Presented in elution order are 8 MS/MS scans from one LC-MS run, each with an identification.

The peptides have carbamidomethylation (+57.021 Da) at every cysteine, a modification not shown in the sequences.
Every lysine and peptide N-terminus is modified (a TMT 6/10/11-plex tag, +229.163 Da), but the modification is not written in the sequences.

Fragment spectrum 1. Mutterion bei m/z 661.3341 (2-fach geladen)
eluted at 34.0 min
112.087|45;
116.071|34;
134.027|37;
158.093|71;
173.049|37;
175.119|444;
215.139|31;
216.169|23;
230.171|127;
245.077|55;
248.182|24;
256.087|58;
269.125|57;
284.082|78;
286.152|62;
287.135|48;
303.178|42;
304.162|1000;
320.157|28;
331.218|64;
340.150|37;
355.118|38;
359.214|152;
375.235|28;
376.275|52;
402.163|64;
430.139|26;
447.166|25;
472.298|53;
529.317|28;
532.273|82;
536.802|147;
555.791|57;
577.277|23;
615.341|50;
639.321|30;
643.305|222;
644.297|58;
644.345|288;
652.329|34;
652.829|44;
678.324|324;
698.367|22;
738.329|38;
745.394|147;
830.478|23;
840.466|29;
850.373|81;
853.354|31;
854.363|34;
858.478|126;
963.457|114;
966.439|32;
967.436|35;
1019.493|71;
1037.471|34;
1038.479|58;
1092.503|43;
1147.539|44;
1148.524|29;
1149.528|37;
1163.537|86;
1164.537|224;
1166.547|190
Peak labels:
ion	m/z
immonium R-NH3	112.087
y1-NH3	158.093
y1	175.119
TL internal	215.139
whole tag	230.171
y2-H2O	286.152
y2-NH3	287.135
y2	304.162
a1	331.218
b1	359.214
y3-NH3	447.166
b2	472.298
b3	529.317
y4	577.277
b4	644.345
p-H2O++	652.329
p-H2O++ isotope	652.829
y5	678.324
b5	745.394
a6	830.478
b6-H2O	840.466
y7	850.373
b6	858.478
y8	963.457
Ranking:
1. ELGDTLCQ[Deamidated]R - 99%

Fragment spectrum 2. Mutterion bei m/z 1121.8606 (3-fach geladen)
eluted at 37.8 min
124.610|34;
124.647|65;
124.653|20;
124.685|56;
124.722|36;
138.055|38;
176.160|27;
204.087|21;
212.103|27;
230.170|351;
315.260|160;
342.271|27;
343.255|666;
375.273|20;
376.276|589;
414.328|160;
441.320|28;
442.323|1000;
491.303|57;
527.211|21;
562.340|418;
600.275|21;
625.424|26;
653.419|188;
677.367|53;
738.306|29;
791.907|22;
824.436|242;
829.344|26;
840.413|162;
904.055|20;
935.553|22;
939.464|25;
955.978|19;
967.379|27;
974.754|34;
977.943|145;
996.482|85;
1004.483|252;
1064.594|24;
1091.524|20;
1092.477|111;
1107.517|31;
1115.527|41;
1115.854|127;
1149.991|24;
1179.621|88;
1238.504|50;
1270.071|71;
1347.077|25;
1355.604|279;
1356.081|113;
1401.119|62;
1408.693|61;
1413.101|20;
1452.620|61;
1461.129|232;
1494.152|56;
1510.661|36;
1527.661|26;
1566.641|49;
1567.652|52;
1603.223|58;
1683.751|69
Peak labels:
ion	m/z
PN internal	212.103
whole tag	230.170
a1	315.260
b1	343.255
y1	376.276
a2	414.328
b2	442.323
y2	491.303
PGQED internal	527.211
y3	562.340
a4	625.424
b4	653.419
y4	677.367
y5	824.436
b13++	840.413
b7	935.553
y6	939.464
y16++	977.943
y7	996.482
b17++	1004.483
b8	1064.594
y18++	1092.477
y8-NH3	1107.517
p-H2O+++	1115.527
p-NH3+++	1115.854
y19++	1149.991
b9	1179.621
b22++	1270.071
y23-NH3++	1347.077
y10	1355.604
b24++	1401.119
b11	1408.693
y11-H2O	1452.620
y25++	1461.129
b26++	1494.152
y26++	1510.661
y12	1527.661
y14	1683.751
Ranking:
1. LVPNPGQEDNDRDGVGDACQGDFDADK via the M+1 peak - 99%

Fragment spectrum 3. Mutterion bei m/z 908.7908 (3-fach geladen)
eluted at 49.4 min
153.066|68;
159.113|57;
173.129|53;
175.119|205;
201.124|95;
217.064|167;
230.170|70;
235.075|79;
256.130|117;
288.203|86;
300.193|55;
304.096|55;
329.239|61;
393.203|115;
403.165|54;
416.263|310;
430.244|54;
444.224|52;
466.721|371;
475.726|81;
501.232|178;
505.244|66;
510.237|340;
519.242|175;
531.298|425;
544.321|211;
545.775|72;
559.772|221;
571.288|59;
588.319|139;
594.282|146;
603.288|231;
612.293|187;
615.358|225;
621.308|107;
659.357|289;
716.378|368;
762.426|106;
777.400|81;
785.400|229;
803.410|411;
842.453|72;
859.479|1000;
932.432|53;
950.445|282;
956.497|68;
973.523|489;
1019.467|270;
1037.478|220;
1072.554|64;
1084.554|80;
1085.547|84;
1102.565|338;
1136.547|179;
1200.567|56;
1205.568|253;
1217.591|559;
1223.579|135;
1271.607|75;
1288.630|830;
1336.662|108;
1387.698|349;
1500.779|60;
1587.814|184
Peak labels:
ion	m/z
SL-CO internal	173.129
y1	175.119
SL internal	201.124
SM[Oxidation]-H2O internal	217.064
whole tag	230.170
SM[Oxidation] internal	235.075
y2	288.203
VSL internal	300.193
b1	329.239
y8++	430.244
PFAQ internal	444.224
b3	531.298
y5	544.321
b4-NH3	571.288
b4	588.319
y6	615.358
b5	659.357
b6	716.378
y7	762.426
b7-H2O	785.400
b7	803.410
y8-NH3	842.453
y8	859.479
b8-H2O	932.432
b8	950.445
y9-NH3	956.497
y9	973.523
b9-H2O	1019.467
b9	1037.478
b10-CH4SO	1072.554
y10-H2O	1084.554
y10-NH3	1085.547
y10	1102.565
b10	1136.547
y11-NH3	1200.567
b11-H2O	1205.568
y11	1217.591
b11	1223.579
y12-NH3	1271.607
y12	1288.630
b12	1336.662
y13	1387.698
y14	1500.779
y15	1587.814
Ranking:
1. VSN[Deamidated]GAGSM[Oxidation]SVSLVADENPFAQGALR via the M+1 peak - 90%

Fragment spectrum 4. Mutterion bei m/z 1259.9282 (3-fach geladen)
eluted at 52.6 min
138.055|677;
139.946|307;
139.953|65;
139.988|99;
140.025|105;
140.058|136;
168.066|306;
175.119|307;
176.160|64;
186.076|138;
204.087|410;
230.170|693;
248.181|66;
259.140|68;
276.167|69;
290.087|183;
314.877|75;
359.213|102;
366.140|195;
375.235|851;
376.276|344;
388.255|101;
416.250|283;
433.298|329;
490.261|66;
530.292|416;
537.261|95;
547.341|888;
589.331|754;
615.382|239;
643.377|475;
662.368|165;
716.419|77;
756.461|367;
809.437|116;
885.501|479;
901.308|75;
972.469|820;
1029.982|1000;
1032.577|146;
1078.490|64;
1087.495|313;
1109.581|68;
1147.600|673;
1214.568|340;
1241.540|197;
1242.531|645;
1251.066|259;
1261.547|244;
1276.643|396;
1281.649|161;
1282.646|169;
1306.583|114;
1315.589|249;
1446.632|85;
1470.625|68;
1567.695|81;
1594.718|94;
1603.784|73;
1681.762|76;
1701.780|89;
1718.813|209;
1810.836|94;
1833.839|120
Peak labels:
ion	m/z
y1	175.119
whole tag	230.170
y2-NH3	259.140
y2	276.167
y3	375.235
a1	388.255
b1	416.250
y4	490.261
b2	530.292
y5	589.331
a3	615.382
b3	643.377
b4	756.461
b5	885.501
y16++	972.469
y17++	1029.982
b6	1032.577
y18-H2O++	1078.490
y18++	1087.495
b7	1147.600
y10	1214.568
y21++	1251.066
b8	1276.643
y22-H2O++	1306.583
y22++	1315.589
y24++	1446.632
y26++	1567.695
b24++	1594.718
b11	1603.784
b26++	1701.780
b12	1718.813
b13	1833.839
Ranking:
1. WNILEFDEPTEN[Deamidated]DAQCLTRPYYSDVDVTR via the M+1 peak - 90%

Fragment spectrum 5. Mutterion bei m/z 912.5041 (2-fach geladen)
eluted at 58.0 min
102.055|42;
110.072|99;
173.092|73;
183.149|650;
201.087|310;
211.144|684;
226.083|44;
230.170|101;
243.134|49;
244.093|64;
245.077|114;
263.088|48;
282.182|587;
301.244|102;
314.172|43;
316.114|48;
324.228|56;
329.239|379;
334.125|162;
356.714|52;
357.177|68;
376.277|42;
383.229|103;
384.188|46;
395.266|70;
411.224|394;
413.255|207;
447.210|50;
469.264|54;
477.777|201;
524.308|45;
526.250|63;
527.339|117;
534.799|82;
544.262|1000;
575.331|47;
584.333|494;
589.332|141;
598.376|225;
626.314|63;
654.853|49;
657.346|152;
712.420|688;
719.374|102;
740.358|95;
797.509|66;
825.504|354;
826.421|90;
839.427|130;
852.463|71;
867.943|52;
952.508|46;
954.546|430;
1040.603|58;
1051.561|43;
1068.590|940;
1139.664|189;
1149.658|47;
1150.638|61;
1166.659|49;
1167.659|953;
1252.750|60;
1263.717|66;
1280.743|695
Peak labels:
ion	m/z
immonium E	102.055
TA internal	173.092
LP-CO internal	183.149
AE internal	201.087
LP internal	211.144
EN-H2O internal	226.083
whole tag	230.170
LE internal	243.134
EN internal	244.093
y2-H2O	245.077
y2	263.088
PLA internal	282.182
a1	301.244
LAE internal	314.172
y3-H2O	316.114
LPL internal	324.228
b1	329.239
y3	334.125
NLE internal	357.177
PTAN internal	384.188
LPLA internal	395.266
PLAE internal	411.224
y4	447.210
y5-H2O	526.250
b3	527.339
y5	544.262
b4	598.376
PTANLE internal	626.314
y6	657.346
b5	712.420
a6	797.509
b6	825.504
b7	954.546
b8-NH3	1051.561
b8	1068.590
a9	1139.664
b9-H2O	1149.658
b9-NH3	1150.638
b9	1167.659
a10	1252.750
b10-NH3	1263.717
b10	1280.743
Ranking:
1. VPTANLENVLPLAED - 99%

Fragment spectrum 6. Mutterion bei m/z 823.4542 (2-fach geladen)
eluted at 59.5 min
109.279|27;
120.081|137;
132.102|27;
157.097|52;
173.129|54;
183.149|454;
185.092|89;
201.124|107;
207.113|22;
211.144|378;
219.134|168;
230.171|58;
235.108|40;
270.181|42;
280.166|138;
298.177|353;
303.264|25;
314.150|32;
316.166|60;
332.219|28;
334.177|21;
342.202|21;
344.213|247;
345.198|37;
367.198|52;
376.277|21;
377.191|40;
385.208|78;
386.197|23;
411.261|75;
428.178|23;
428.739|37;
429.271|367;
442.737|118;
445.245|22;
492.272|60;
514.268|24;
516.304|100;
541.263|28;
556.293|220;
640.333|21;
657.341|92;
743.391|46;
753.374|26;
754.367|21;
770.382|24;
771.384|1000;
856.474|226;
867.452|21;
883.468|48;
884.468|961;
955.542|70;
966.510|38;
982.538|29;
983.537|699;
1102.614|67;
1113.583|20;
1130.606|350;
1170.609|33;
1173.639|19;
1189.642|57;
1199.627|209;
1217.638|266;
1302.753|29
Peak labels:
ion	m/z
immonium F	120.081
y1	132.102
SP-CO internal	157.097
PL-CO internal	183.149
SP internal	185.092
y2-H2O	201.124
FS-CO internal	207.113
PL internal	211.144
y2	219.134
whole tag	230.171
FS internal	235.108
SPL-H2O internal	280.166
SPL internal	298.177
VFS-H2O internal	316.166
y3	332.219
VFS internal	334.177
b1	344.213
SPLS internal	385.208
y4-H2O	411.261
PDTN internal	428.178
y4	429.271
FSPL internal	445.245
y5	516.304
PDTNI internal	541.263
b3	556.293
PDTNIV internal	640.333
b4	657.341
a5	743.391
b5-H2O	753.374
b5	771.384
a6	856.474
b6	884.468
a7	955.542
b7-NH3	966.510
b7	983.537
a8	1102.614
b8-NH3	1113.583
b8	1130.606
a9	1189.642
b9-H2O	1199.627
b9	1217.638
Ranking:
1. NPDTNIVFSPLSI - 99%

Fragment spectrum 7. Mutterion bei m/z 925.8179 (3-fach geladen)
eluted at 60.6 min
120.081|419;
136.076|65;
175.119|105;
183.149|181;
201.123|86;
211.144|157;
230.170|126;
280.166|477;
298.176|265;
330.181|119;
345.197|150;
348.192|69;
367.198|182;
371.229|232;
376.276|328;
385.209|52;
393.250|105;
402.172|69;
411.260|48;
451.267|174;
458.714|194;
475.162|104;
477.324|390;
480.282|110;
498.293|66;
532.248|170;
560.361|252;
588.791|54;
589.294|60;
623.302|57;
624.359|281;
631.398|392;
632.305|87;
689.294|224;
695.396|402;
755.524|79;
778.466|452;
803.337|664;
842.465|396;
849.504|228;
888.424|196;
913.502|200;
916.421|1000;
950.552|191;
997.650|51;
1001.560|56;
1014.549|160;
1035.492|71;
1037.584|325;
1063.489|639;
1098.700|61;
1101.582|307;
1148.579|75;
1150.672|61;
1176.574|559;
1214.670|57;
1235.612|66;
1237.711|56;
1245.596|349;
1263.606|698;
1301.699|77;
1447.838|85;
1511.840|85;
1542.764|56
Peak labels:
ion	m/z
immonium F	120.081
PL-CO internal	183.149
LS internal	201.123
PL internal	211.144
whole tag	230.170
LSP-H2O internal	280.166
LSP internal	298.176
FLS-H2O internal	330.181
b1	345.197
FLS internal	348.192
y1	376.276
SPLS internal	385.209
LSPL internal	411.260
y2	477.324
PLSIS internal	498.293
y3-CH4SO	560.361
y3	624.359
y4-CH4SO	631.398
b4	689.294
y4	695.396
y5-CH4SO	778.466
b5	803.337
y5	842.465
y6-CH4SO	849.504
a6	888.424
y6	913.502
b6	916.421
y7-CH4SO	950.552
y7	1014.549
a7	1035.492
y8-CH4SO	1037.584
b7	1063.489
y8	1101.582
a8	1148.579
y9-CH4SO	1150.672
b8	1176.574
y9	1214.670
a9	1235.612
b9-H2O	1245.596
b9	1263.606
y10	1301.699
y12-CH4SO	1447.838
y12	1511.840
b12-H2O	1542.764
Ranking:
1. N[Deamidated]DNDNIFLSPLSISTAFAM[Oxidation]TK via the M+1 peak - 90%

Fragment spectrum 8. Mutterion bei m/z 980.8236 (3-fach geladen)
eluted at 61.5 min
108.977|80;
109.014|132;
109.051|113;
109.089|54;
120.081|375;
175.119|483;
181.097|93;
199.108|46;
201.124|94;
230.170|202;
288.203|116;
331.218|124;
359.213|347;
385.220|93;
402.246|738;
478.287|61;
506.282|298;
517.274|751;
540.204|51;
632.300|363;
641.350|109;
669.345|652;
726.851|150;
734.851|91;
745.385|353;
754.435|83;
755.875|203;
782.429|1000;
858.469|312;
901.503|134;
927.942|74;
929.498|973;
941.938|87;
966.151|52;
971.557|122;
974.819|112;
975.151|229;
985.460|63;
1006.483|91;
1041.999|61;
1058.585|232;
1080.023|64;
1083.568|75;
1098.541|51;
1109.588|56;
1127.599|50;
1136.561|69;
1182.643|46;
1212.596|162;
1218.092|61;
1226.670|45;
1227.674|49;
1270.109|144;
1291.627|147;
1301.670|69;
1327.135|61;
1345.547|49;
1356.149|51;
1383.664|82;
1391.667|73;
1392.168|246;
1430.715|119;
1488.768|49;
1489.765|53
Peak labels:
ion	m/z
immonium F	120.081
y1	175.119
PT-H2O internal	181.097
PT internal	199.108
TV internal	201.124
whole tag	230.170
y2	288.203
a1	331.218
b1	359.213
y3-NH3	385.220
y3	402.246
a2	478.287
b2	506.282
y4	517.274
y5	632.300
a3	641.350
b3	669.345
y6	745.385
a4	754.435
b4	782.429
y7	858.469
a5	901.503
b5	929.498
y8	971.557
p-H2O+++	974.819
p-NH3+++	975.151
y17++	1006.483
y9	1058.585
y18++	1080.023
b7-H2O	1109.588
b7	1127.599
y19++	1136.561
y20++	1218.092
b8	1226.670
b8 isotope	1227.674
y21++	1291.627
y11	1301.670
y12	1430.715
Ranking:
1. EFYLFPTVFDENESLLLDDNIR plus a sodium ion in place of a proton (+21.982 Da), site not determined - 90%

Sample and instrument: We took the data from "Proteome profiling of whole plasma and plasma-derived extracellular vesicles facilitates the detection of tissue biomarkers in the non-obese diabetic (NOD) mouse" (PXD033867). Species: Mus musculus. Plasma from pre-diabetic NOD mice (a type 1 diabetes model) was profiled as whole depleted plasma and as plasma-derived extracellular vesicle fractions. The aim was to test whether parallel analysis increases proteome depth and helps find tissue-enriched proteins. The sample was digested using trypsin. MS/MS on Q Exactive HF, fragmentation by HCD.